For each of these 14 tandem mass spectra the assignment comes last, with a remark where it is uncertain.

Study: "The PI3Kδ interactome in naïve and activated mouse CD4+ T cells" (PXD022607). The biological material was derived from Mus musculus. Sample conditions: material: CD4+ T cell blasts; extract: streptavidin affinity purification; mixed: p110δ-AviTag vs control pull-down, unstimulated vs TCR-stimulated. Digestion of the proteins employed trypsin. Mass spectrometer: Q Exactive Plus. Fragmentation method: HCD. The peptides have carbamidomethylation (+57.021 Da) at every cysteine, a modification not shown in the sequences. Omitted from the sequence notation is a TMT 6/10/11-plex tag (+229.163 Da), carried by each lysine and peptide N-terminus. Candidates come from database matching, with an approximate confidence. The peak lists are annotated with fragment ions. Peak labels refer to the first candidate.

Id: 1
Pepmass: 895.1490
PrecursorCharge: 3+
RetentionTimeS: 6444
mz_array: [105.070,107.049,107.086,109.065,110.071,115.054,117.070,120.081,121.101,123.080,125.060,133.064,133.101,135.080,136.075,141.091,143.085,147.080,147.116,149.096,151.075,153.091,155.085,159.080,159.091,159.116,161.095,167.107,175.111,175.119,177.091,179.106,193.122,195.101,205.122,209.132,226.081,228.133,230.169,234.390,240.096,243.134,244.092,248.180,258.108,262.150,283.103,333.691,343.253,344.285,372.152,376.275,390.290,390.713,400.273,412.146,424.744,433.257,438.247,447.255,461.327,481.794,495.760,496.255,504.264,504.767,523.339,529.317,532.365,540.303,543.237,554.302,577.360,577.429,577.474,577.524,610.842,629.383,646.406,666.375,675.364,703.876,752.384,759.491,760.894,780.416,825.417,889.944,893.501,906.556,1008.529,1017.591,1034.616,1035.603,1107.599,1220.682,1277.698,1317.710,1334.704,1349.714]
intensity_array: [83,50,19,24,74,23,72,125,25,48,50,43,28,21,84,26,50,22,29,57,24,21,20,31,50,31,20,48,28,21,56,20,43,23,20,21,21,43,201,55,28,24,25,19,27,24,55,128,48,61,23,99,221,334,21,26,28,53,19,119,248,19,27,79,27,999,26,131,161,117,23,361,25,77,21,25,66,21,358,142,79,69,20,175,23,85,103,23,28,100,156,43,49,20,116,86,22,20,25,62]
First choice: no peptide assigned
Measured neutral mass: 2682.425 Da

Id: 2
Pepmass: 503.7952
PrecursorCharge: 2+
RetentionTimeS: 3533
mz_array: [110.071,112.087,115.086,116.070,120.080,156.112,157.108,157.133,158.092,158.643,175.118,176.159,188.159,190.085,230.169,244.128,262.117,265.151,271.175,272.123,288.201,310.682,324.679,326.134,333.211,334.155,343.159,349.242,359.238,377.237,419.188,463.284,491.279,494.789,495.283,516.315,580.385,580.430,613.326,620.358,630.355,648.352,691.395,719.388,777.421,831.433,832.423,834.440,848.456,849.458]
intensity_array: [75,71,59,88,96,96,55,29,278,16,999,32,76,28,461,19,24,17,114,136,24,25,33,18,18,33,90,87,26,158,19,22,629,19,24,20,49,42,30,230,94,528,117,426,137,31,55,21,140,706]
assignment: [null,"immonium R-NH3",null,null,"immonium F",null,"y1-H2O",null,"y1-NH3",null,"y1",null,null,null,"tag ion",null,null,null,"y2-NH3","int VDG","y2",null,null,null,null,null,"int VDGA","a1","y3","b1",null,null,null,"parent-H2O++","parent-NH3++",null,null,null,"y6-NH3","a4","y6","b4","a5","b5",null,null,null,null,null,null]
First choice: FVDGALR
Probability correct: 40%
Alternative assignments: another sequence or form 60%
Measured neutral mass: 1005.576 Da

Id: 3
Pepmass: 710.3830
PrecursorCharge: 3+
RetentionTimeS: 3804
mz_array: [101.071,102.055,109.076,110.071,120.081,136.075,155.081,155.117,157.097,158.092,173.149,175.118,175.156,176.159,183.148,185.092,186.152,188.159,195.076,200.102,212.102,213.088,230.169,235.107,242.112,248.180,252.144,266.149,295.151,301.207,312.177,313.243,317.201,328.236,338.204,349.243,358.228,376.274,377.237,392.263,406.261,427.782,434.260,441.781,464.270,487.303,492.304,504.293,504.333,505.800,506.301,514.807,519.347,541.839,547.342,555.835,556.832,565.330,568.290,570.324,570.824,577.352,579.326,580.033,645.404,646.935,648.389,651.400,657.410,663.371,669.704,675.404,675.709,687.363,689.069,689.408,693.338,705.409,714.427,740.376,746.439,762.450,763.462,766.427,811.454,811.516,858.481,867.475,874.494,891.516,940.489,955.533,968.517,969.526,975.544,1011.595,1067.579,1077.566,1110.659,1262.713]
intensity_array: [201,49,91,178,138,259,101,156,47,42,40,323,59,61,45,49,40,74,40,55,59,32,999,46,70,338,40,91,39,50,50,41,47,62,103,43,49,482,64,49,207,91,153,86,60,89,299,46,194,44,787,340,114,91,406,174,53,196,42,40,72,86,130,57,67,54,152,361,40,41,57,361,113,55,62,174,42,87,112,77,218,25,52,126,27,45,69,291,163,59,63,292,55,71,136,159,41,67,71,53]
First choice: unidentified
Measured neutral mass: 2128.127 Da

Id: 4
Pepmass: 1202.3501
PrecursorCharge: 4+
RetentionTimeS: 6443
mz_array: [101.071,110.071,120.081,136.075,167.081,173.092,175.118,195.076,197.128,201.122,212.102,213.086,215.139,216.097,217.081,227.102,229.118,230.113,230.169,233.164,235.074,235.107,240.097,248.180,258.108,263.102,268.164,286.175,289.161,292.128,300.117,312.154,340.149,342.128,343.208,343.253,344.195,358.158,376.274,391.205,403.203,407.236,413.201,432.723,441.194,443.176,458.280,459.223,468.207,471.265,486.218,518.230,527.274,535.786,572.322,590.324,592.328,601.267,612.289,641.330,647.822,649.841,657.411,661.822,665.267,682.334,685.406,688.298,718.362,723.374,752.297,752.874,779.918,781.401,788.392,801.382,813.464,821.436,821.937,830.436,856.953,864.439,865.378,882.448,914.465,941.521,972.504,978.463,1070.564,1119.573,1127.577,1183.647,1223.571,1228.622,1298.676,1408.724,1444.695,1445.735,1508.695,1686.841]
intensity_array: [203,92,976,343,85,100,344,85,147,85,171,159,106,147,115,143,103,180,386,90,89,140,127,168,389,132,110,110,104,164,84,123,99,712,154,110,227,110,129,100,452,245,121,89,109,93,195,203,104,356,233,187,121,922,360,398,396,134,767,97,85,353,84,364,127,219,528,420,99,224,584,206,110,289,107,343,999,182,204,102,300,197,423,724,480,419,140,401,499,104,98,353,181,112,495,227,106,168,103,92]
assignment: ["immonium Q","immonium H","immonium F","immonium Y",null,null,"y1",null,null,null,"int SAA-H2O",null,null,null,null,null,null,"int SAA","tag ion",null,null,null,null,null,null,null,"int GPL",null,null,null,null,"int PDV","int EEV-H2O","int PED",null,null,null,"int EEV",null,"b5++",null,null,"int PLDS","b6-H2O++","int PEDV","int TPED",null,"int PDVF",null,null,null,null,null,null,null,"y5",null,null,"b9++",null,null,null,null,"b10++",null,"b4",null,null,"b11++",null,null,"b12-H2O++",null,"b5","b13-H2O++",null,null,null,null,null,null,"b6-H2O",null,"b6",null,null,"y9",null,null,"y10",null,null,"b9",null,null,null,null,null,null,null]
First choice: HGEEVTPEDVLSAAM[Oxidation]YPDVFAQFKDFTSTFGPLDSLNTR
Probability correct: 90%
Alternative assignments: n/a
Theoretical neutral mass: 4805.3576 Da | Bonds covered: 10 of 38 | Measured neutral mass: 4805.371 Da | Order not shown by the fragments: H1-E4, P7-D9, S12-T29, G31-D34, S35-T38

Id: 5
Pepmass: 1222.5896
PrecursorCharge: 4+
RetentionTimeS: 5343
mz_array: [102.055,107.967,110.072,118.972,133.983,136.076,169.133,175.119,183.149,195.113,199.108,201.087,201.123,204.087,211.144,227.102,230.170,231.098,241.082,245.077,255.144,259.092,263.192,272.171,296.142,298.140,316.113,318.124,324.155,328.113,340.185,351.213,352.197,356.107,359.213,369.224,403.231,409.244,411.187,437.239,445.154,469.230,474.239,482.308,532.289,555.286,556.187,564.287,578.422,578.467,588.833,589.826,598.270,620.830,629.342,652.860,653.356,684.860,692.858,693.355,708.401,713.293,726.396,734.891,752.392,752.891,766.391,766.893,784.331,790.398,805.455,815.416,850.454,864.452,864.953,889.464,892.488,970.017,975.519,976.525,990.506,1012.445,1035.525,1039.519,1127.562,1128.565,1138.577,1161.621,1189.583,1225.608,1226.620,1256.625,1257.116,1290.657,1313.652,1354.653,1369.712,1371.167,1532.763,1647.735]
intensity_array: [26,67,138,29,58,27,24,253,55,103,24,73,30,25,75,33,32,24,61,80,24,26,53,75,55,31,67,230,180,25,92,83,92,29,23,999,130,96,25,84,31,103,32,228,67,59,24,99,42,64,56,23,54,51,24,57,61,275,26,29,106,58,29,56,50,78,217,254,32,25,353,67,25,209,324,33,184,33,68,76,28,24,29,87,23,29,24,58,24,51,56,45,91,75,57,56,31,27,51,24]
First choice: not identified
Measured neutral mass: 4886.329 Da

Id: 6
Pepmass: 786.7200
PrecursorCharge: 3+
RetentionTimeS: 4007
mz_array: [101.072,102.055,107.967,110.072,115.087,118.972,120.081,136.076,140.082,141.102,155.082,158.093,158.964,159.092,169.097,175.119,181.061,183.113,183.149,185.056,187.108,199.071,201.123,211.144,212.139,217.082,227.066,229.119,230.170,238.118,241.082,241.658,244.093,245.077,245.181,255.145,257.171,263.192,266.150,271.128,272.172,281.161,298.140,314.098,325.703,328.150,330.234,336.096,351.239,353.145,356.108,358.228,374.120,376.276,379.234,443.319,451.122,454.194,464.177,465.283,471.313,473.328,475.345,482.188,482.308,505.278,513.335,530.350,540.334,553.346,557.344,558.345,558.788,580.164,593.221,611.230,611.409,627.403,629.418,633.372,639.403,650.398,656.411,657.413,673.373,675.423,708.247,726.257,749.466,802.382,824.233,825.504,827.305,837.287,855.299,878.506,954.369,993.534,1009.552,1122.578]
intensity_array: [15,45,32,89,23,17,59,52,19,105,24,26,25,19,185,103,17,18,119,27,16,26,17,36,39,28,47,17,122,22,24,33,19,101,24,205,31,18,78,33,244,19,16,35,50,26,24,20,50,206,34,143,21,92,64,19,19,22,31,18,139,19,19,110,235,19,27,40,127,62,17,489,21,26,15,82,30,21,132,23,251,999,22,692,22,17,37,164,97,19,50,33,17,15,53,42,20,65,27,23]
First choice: unknown
Measured neutral mass: 2357.138 Da

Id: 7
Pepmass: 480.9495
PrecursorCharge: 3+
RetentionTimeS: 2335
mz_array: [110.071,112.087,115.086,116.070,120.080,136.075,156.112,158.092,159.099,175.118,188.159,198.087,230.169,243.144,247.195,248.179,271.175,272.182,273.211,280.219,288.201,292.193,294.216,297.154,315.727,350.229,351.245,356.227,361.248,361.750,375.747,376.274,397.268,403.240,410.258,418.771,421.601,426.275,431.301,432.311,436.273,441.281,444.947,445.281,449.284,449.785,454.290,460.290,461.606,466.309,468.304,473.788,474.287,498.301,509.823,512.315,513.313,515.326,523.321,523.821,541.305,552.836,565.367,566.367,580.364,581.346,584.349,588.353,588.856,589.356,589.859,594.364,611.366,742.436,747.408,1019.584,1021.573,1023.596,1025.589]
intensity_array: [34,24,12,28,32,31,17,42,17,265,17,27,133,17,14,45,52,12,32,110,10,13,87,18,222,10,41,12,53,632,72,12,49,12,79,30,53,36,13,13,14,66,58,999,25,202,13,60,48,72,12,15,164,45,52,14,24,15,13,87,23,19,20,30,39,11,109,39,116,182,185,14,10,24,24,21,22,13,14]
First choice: no peptide assigned
Measured neutral mass: 1439.827 Da

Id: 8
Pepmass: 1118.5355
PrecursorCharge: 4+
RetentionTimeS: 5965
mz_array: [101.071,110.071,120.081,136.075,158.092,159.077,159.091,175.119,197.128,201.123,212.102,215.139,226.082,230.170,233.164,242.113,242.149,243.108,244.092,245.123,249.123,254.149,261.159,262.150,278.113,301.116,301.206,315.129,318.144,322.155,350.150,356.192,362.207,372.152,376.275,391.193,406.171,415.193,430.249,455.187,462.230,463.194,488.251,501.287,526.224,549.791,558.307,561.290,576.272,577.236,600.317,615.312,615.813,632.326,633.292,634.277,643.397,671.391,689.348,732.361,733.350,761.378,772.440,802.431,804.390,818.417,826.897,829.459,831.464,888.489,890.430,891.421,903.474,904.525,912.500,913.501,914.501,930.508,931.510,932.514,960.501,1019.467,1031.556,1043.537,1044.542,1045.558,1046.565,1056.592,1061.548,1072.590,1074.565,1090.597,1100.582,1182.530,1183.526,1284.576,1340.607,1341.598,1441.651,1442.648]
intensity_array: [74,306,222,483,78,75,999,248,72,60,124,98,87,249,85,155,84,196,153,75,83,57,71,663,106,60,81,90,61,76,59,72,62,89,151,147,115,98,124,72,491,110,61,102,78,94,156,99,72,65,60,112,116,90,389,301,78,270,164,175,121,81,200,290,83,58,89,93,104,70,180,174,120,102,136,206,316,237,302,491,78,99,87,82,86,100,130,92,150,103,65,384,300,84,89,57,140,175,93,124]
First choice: unassigned
Measured neutral mass: 4470.113 Da

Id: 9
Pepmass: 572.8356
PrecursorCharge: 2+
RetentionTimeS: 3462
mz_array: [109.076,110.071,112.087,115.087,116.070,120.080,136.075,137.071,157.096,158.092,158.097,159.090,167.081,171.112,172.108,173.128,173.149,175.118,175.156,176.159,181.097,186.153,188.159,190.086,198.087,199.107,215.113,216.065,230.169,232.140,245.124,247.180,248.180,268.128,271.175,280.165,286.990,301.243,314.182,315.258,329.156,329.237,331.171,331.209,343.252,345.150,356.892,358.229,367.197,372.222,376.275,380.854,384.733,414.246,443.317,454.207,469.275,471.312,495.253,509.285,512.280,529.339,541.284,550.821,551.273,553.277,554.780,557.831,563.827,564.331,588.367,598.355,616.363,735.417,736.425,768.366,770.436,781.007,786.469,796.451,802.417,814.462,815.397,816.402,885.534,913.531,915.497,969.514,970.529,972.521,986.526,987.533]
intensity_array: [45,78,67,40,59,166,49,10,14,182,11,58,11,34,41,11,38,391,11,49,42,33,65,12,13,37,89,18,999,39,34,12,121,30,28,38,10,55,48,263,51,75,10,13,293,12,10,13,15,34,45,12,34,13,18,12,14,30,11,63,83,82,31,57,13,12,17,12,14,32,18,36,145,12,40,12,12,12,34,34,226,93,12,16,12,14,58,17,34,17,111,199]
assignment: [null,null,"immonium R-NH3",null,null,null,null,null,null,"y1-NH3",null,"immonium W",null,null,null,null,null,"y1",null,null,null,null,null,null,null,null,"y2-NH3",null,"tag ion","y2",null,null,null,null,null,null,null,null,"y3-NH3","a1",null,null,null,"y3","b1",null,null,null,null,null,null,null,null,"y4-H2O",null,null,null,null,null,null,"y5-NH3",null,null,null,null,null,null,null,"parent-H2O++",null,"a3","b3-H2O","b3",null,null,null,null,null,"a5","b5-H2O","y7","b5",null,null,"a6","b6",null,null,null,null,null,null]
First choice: IWSPTVGR
Probability correct: 80%
Alternative assignments: another sequence or form 20%
Measured neutral mass: 1143.657 Da

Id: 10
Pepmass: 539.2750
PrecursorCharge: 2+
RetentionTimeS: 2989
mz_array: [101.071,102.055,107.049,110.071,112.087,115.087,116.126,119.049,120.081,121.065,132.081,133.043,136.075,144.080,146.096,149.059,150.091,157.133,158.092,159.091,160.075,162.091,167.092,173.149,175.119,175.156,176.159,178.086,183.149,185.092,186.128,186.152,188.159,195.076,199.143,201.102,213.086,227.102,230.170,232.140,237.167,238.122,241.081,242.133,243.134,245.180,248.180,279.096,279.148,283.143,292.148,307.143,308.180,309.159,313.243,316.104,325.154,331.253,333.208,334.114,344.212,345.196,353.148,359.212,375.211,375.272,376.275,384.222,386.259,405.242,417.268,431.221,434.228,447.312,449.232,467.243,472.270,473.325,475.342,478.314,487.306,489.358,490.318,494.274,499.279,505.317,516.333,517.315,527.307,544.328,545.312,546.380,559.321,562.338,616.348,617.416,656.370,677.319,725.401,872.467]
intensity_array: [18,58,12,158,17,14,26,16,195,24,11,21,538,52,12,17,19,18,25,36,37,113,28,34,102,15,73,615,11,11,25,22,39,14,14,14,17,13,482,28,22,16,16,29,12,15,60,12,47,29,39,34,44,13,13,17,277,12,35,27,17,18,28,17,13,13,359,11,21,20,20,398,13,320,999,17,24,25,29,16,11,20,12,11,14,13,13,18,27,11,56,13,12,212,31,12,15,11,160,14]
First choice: no peptide assigned
Measured neutral mass: 1076.535 Da

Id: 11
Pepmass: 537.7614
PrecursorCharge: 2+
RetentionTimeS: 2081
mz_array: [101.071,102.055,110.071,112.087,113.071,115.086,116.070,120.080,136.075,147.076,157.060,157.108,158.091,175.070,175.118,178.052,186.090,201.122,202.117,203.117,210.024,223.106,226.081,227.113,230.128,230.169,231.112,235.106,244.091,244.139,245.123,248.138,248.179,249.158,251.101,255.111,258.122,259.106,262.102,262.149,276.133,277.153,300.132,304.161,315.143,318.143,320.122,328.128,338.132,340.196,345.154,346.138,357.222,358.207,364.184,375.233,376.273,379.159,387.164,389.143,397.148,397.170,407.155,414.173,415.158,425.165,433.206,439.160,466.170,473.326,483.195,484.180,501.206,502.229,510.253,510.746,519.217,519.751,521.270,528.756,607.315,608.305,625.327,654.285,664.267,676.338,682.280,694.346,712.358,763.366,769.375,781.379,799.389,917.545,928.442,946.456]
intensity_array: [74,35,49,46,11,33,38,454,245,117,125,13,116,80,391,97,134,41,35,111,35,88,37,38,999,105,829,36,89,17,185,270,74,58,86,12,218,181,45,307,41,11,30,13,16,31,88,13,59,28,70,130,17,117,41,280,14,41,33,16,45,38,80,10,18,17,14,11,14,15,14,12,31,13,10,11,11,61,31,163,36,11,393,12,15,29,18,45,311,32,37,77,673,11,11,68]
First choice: no confident match
Measured neutral mass: 1073.508 Da

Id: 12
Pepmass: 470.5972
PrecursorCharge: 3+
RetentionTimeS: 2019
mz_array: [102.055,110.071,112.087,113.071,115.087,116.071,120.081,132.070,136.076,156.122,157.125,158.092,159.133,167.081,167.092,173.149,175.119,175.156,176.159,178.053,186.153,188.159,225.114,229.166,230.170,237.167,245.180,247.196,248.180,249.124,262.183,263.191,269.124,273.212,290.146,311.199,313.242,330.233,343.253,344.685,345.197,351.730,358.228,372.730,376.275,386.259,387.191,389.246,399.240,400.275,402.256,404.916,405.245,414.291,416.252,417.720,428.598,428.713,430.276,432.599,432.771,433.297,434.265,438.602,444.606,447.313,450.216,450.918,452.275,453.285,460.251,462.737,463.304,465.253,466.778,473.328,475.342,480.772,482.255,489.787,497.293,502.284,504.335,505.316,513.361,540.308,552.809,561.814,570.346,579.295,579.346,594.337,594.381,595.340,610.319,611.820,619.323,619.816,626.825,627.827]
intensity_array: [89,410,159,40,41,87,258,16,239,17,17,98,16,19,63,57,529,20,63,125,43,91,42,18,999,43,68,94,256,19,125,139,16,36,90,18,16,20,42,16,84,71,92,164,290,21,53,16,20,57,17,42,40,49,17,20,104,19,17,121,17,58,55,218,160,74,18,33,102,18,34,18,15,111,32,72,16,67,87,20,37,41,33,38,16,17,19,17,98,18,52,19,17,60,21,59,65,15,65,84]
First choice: not identified
Measured neutral mass: 1408.770 Da

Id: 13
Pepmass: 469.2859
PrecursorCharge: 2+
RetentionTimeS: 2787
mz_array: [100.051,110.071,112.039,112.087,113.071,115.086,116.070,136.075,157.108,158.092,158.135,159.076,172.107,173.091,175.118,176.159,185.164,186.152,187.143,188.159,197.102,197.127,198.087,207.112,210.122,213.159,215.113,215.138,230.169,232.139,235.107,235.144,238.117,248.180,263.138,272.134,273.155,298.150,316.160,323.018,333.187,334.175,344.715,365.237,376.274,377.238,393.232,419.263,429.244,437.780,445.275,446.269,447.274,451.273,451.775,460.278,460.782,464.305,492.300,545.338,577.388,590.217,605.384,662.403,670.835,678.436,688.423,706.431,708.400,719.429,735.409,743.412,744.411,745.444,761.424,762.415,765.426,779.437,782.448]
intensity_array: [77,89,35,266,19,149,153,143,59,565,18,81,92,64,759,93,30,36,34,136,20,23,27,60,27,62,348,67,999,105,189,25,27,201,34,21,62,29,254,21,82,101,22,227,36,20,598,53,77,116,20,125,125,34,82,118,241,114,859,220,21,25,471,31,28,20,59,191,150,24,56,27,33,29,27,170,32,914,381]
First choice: unknown
Measured neutral mass: 936.557 Da

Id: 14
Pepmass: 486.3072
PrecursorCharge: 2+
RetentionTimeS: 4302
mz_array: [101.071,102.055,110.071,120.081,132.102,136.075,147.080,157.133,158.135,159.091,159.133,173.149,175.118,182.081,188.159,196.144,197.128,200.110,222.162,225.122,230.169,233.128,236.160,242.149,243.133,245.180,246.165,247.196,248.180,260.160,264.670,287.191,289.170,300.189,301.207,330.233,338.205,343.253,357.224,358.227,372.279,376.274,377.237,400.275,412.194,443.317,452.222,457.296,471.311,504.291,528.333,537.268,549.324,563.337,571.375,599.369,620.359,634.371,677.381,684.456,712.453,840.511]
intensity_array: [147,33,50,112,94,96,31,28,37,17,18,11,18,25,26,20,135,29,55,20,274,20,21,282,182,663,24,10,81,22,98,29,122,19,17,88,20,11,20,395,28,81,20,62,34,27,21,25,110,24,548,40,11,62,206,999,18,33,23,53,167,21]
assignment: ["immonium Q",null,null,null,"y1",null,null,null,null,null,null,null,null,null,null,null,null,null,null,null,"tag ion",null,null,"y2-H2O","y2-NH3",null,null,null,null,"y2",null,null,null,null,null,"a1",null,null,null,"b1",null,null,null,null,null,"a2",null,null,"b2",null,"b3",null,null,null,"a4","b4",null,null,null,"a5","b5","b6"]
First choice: QIGALQL
Probability correct: 85%
Alternative assignments: another sequence or form 15%
Theoretical neutral mass: 970.6014 Da | Bonds covered: 6 of 6 | Measured neutral mass: 970.600 Da | Order not shown by the fragments: none